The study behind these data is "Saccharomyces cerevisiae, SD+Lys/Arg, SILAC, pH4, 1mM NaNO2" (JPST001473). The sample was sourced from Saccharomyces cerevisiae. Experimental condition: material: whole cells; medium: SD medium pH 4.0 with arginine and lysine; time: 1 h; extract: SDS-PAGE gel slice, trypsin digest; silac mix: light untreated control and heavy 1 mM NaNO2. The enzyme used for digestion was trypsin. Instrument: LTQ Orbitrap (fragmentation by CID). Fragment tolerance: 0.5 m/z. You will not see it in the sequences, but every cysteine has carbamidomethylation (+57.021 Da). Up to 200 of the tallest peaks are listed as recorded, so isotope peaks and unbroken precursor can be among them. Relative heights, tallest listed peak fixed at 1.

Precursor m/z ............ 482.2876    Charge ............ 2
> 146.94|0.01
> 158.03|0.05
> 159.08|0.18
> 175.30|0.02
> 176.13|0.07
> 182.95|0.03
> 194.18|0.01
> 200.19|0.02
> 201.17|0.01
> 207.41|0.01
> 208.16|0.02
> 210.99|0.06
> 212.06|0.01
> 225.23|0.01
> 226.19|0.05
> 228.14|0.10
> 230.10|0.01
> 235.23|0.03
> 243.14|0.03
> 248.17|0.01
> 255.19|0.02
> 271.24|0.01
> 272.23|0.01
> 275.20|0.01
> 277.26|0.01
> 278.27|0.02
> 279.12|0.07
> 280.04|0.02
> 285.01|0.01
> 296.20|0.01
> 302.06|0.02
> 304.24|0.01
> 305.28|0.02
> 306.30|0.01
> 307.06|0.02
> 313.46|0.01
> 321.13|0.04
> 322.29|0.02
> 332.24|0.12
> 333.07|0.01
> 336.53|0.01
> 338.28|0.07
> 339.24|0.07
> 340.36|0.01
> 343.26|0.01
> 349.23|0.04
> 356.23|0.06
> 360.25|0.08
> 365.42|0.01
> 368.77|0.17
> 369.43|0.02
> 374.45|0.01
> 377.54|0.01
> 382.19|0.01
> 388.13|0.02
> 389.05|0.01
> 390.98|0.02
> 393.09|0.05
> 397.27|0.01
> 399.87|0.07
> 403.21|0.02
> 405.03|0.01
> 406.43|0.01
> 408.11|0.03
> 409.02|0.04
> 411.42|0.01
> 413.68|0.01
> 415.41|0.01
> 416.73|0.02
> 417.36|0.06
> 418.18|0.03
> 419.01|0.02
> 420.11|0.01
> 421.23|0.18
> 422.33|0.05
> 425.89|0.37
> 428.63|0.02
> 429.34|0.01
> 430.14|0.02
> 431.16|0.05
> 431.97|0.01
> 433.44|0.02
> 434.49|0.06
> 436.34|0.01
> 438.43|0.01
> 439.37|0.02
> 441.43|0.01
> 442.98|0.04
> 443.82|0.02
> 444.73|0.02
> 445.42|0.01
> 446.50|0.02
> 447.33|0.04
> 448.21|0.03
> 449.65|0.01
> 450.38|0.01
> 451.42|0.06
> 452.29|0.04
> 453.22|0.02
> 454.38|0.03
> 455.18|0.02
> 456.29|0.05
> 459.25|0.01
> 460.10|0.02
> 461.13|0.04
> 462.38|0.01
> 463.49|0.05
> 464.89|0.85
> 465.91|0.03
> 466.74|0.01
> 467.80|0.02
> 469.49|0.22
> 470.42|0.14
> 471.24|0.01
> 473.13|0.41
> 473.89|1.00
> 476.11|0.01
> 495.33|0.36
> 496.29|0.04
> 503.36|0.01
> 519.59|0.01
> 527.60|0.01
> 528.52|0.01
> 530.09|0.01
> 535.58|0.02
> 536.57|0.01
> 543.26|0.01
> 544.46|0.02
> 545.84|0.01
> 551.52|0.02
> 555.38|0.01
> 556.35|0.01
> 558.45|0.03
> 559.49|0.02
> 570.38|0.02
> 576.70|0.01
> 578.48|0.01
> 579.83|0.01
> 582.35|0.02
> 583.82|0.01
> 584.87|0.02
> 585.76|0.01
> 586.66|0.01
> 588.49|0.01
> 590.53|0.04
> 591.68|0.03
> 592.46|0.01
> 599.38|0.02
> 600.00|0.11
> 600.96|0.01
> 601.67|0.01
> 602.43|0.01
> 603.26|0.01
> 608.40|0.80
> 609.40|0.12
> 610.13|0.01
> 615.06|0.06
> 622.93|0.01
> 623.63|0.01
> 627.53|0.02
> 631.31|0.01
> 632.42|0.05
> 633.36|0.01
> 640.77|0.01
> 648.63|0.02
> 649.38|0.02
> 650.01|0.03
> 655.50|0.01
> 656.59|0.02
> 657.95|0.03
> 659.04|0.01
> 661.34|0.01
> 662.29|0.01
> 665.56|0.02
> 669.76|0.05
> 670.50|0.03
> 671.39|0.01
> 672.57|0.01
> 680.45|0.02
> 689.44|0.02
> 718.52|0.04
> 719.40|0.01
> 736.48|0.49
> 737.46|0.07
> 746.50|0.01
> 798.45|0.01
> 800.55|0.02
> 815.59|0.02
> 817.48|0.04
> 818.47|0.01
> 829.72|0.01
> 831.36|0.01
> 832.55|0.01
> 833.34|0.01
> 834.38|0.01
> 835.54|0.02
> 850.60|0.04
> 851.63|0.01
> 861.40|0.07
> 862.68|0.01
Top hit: LNKLYGGAK 99%
Formula: C44H74N12O12; Monoisotopic mass: 962.5549 Da; Matched intensity: 38%; Backbone bonds with an ion: 7 of 8; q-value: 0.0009; Measured neutral mass: 962.561 Da
Interpreted peaks: 608.40 = y6, 736.48 = y7, 473.13 = p-H2O++, 425.89 = y8++, 495.33 = y5, 469.49 = b4, 368.77 = y7++, 332.24 = y4, 609.40 = y6 13C, 228.14 = b2, 339.24 = b3-NH3, 338.28 = b3-H2O, 737.46 = y7 13C, 451.42 = b4-H2O, 356.23 = b3, 632.42 = b5, 496.29 = y5 13C, 850.60 = y8, 817.48 = b8, 800.55 = b8-NH3, 689.44 = b6, 818.47 = b8 13C, 633.36 = b5 13C, 851.63 = y8 13C